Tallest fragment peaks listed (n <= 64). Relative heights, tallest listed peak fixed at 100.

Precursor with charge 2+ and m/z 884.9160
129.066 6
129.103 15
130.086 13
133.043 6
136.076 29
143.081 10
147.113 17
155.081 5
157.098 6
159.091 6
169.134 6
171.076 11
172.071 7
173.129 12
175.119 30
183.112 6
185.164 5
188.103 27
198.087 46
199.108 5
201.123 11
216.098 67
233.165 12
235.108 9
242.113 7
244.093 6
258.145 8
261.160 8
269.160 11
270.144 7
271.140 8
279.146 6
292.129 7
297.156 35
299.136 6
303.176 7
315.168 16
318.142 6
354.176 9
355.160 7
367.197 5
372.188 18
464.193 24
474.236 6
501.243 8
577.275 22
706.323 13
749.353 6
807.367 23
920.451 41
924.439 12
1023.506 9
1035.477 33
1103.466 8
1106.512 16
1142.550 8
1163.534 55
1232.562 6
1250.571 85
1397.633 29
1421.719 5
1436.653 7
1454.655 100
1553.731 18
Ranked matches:
1) NTVGFSGADLTEIC(cam)Q(deam)R [very high, 99%]
Modifications: carbamidomethylation on C14 and deamidation on Q15
Chemical formula: C73H117N21O28S
Calculated mass: 1767.8098 Da
Precursor mass error: +4.3 ppm
Share of listed intensity explained: 77%
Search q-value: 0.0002
Assigned peaks: GA internal = 129.066; VG-CO internal = 129.103; immonium C(cam) = 133.043; VG internal = 157.098; TV-CO internal = 173.129; y1 = 175.119; TV-H2O internal = 183.112; a2 = 188.103; b2-H2O = 198.087; TV internal = 201.123; b2 = 216.098; FS internal = 235.108; GAD internal = 244.093; TVG internal = 258.145; GFS internal = 292.129; b3-H2O = 297.156; b3 = 315.168; b4-H2O = 354.176; b4-NH3 = 355.160; b4 = 372.188; y3 = 464.193; b5-H2O = 501.243; y4 = 577.275; y5 = 706.323; y6 = 807.367; y7 = 920.451; y8 = 1035.477; y9 = 1106.512; y10 = 1163.534; y11-H2O = 1232.562; y11 = 1250.571; y12 = 1397.633; y13-H2O = 1436.653; y13 = 1454.655; y14 = 1553.731

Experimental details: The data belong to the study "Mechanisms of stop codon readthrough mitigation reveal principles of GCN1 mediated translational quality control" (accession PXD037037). The study covers Caenorhabditis elegans and Homo sapiens. Protein digestion was performed with trypsin. Instrument and fragmentation method: Q Exactive HF, HCD.